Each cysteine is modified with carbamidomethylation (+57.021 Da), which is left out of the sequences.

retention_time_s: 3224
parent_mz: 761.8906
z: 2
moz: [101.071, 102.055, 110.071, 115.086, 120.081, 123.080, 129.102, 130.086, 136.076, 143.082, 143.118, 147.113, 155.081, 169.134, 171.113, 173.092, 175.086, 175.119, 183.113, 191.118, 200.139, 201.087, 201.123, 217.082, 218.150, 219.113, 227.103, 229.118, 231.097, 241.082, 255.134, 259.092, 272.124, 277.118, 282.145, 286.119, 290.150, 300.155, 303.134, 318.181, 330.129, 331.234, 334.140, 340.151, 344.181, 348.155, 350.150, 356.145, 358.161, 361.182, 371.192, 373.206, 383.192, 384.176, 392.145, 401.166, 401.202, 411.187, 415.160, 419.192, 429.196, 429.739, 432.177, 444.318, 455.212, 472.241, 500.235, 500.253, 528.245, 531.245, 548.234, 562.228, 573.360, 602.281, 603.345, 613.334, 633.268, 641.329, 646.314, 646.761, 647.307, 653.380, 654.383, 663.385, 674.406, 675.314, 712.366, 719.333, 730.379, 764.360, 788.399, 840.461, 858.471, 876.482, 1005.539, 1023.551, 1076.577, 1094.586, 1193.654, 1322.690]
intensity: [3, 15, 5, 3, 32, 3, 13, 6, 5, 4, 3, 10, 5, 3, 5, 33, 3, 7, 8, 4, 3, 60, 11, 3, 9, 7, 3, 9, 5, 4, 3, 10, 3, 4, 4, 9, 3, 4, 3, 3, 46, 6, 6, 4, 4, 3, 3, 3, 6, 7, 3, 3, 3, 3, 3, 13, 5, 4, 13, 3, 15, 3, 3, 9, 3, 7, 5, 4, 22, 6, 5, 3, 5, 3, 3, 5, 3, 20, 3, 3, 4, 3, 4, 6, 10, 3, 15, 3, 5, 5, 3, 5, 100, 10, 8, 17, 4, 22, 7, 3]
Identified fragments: y1+ +K 147.113; y2+ +A 218.150; y3+ +L 331.234; y4+ +L 444.318; y5+ +E 573.360; y6+ +T 674.406; y7+ +W[+15.9949] 876.482; y8+ +F 1023.551; y9+ +A 1094.586; y10+ +V 1193.654; y11+ +E 1322.690; b2+ +AE 201.087; b3+ +E 330.129; b4+ +V 429.196; b5+ +A 500.235; b6+ +F 647.307; y1-H2O+ 129.102; y1-NH3+ 130.086; y2-H2O+ 200.139; y2-NH3+ 201.123; y7-H2O+ 858.471; y7-H2O++ 429.739; y8-H2O+ 1005.539; y9-H2O+ 1076.577; b4-H2O+ 411.187; a2+ 173.092; a4+ 401.202; a5+ 472.241; VA-CO internal 143.118; VA internal 171.113; AF-CO internal 191.118; AF internal 219.113; EV internal 229.118; TE internal 231.097; EE-H2O internal 241.082; EE internal 259.092; EVA-H2O internal 282.145; EVA internal 300.155; VAF internal 318.181; EEV-H2O internal 340.151; TEL internal 344.181; FW[+15.9949] internal 350.150; EEV internal 358.161; E immonium 102.055; F immonium 120.081
Best candidate: AEEVAFW[+15.9949]TELLAK, 90%
Calculated monoisotopic mass: 1521.7715 Da; Bond coverage: 11 of 12; Observed mass: 1521.767 Da; Order taken from the database: A1-E2

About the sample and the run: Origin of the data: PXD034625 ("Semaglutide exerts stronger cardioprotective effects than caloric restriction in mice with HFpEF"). Sample: Mus musculus. The sample: material: blood plasma. The proteins were cleaved with trypsin. Peptides were fragmented with HCD.